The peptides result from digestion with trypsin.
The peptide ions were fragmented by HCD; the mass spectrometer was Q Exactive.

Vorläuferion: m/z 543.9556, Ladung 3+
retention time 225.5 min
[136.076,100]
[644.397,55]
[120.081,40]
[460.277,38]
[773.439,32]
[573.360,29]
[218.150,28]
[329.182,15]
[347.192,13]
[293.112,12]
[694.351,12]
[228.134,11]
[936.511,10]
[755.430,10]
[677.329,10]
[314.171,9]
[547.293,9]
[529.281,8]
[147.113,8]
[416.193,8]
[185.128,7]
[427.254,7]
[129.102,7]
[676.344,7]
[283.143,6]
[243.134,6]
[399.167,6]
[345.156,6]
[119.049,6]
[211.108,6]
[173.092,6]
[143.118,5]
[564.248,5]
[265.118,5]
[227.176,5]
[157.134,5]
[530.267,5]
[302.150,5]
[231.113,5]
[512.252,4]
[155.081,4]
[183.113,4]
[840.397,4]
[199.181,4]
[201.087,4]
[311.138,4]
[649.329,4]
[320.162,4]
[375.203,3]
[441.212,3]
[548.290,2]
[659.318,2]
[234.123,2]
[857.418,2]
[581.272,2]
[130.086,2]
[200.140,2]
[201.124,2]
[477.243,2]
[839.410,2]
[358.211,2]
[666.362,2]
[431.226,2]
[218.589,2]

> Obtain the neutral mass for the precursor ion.
Result 1628.845 Da; calc: (m/z − 1.00728) × 3.

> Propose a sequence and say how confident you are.
LNFTAFYEALLEAK - 99%

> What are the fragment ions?
imm(F) = 120.081; y1-H2O = 129.102; y1-NH3 = 130.086; imm(Y) = 136.076; y1 = 147.113; int(TA-H2O) = 155.081; int(AL-CO) = 157.134; int(TA) = 173.092; int(AL) = 185.128; int(LL-CO) = 199.181; a2 = 200.140; int(EA) = 201.087; y2-NH3 = 201.124; b2-NH3 = 211.108; y2 = 218.150; int(LL) = 227.176; b2 = 228.134; int(LE) = 243.134; int(YE-CO) = 265.118; int(FY-CO) = 283.143; int(YE) = 293.112; int(FTA-H2O) = 302.150; int(FY) = 311.138; int(EAL) = 314.171; int(FTA) = 320.162; y3-H2O = 329.182; y3 = 347.192; b3 = 375.203; int(EALL) = 427.254; y4 = 460.277; b5-H2O = 529.281; y5 = 573.360; y6 = 644.397; a6 = 666.362; b6-H2O = 676.344; b6-NH3 = 677.329; b6 = 694.351; y7-H2O = 755.430; y7 = 773.439; b7-H2O = 839.410; b7-NH3 = 840.397; b7 = 857.418; y8 = 936.511

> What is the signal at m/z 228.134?
Identity of m/z 228.134: b2 - the first 2 residues (LN), charge 1+.

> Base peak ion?
What appears at m/z 136.076 is imm(Y), namely the immonium ion of tyrosine.

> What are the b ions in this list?
b2, b3, b6 and b7.

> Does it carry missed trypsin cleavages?
No missed sites.